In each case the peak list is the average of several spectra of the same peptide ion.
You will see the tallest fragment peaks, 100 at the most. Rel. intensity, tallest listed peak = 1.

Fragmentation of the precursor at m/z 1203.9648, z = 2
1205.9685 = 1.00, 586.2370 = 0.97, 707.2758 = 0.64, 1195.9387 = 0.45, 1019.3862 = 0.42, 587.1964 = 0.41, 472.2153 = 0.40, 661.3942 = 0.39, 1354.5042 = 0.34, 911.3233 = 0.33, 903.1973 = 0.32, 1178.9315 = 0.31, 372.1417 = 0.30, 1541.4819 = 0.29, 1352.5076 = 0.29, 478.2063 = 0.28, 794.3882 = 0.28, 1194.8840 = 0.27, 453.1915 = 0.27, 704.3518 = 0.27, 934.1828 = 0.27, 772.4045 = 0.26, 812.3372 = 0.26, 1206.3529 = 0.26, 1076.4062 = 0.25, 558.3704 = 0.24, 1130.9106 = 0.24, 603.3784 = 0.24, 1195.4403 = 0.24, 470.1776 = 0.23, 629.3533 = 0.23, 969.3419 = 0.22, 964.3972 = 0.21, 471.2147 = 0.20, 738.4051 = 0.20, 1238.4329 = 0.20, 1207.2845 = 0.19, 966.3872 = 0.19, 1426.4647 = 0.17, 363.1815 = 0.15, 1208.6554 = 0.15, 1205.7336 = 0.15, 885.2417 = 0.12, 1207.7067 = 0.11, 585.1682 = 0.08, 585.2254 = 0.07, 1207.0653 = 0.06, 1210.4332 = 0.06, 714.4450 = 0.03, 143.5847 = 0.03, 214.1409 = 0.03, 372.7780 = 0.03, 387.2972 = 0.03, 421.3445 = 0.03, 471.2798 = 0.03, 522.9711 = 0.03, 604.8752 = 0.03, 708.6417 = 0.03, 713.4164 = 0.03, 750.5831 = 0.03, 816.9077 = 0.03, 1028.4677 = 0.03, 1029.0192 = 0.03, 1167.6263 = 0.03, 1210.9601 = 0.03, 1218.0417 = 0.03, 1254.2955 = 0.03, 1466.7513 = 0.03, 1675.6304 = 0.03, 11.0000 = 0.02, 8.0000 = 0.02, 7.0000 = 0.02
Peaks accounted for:
586.24: b5
707.28: y6
1195.94: prec-NH3^2 isotope
911.32: y15^2
372.14: b3
1352.51: y11
478.21: y4
453.19: b4-H2O
812.34: b7
1130.91: y19-NH3^2
1195.44: prec-NH3^2
470.18: internal PEEN
964.40: y8
471.21: b4
1238.43: y10
1426.46: b12-NH3
363.18: y3
Sequence: EQNVDPEENNC[+57.0215]NEQNDDSEK [firm, 99%]
Modifications: carbamidomethylation on C11 | Elemental formula: C91H139N29O46S | Calculated monoisotopic mass: 2405.9150 Da | Intensity explained: 38% | Backbone bonds with an ion: 10 of 19

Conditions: The sample was prepared from Zea mays. Ions fragmented via CID.